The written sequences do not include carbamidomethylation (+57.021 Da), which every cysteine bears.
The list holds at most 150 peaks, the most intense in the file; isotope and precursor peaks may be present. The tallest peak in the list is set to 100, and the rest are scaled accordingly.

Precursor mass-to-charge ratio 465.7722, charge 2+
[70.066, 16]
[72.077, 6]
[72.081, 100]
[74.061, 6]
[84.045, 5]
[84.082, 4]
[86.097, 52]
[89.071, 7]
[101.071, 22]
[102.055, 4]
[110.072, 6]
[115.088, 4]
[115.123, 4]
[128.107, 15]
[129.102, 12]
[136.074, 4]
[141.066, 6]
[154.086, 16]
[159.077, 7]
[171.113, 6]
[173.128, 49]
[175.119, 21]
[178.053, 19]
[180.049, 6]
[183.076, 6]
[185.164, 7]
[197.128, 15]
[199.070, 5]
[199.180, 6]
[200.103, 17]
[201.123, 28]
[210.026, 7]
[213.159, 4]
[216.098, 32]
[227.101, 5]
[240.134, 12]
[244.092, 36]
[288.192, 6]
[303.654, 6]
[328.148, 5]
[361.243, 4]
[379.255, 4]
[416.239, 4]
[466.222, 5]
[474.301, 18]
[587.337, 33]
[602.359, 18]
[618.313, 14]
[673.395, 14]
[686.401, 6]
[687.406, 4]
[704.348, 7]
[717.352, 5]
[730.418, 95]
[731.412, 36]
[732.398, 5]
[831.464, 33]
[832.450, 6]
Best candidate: VTGAQSLVR
Probability: 99%
Close rivals: nothing close
PTMs: none
Calculated mass: 929.5294 Da
Mass error: +0.4 ppm
Bond coverage: 6 of 8
Source protein: Acetolactate synthase (RAM_08560, A0A9R0NT73)
Location: 3-11
Species: Amycolatopsis mediterranei
Order taken from the database: S6-V8
Peak labels:
m/z 72.081: Imm-V
m/z 730.418: y7
m/z 86.097: Imm-L/I
m/z 173.128: a2
m/z 831.464: y8
m/z 216.098: int(QS)
m/z 201.123: b2
m/z 101.071: Imm-Q
m/z 175.119: y1
m/z 474.301: y4
m/z 602.359: y5
m/z 200.103: int(AQ)
m/z 673.395: y6
m/z 240.134: b3-H2O
m/z 185.164: int(LV-CO)
m/z 159.077: int(TG)
m/z 141.066: int(TG-H2O)
m/z 74.061: Imm-T
m/z 84.045: Imm-Q-NH3
m/z 213.159: int(LV)
m/z 416.239: y8++

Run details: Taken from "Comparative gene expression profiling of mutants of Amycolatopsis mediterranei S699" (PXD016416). The biological material was derived from Amycolatopsis mediterranei S699. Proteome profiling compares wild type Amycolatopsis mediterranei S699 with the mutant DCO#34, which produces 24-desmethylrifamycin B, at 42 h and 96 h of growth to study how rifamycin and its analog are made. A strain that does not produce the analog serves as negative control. Sample conditions: material: cells. For digestion, trypsin was used. The instrument was Q Exactive.